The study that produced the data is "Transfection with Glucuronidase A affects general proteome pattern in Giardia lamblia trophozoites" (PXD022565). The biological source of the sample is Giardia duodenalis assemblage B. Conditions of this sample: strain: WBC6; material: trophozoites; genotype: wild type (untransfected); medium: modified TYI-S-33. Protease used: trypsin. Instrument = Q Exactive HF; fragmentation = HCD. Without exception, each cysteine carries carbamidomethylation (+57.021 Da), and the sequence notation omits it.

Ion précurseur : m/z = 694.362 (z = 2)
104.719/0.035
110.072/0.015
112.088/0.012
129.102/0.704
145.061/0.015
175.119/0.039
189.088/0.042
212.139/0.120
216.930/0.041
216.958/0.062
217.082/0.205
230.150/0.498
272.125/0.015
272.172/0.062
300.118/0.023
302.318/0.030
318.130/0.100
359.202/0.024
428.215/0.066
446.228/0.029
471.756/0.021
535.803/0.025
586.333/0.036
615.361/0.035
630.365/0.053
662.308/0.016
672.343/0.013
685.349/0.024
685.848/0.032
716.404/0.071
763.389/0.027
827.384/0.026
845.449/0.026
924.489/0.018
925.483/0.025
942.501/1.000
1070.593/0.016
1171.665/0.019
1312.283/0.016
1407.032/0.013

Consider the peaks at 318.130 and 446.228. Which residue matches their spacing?
The gap amounts to 128.098; the matching residue is lysine (K) at residue mass 128.095.

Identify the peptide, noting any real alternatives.
1. SETKPETGTGKPR (99%)

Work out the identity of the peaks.
Imm-R-NH3	112.088
y1+	175.119
a2+	189.088
TK-H2O internal	212.139
b2+	217.082
TK internal	230.150
y2+	272.172
b3-H2O+	300.118
b3+	318.130
b4-H2O+	428.215
b4+	446.228
y9++	471.756
y10++	535.803
y11++	586.333
y6+	615.361
precursor-H2O++	685.349
precursor-NH3++	685.848
y7+	716.404
y8+	845.449
y9-H2O+	924.489
y9-NH3+	925.483
y9+	942.501
y10+	1070.593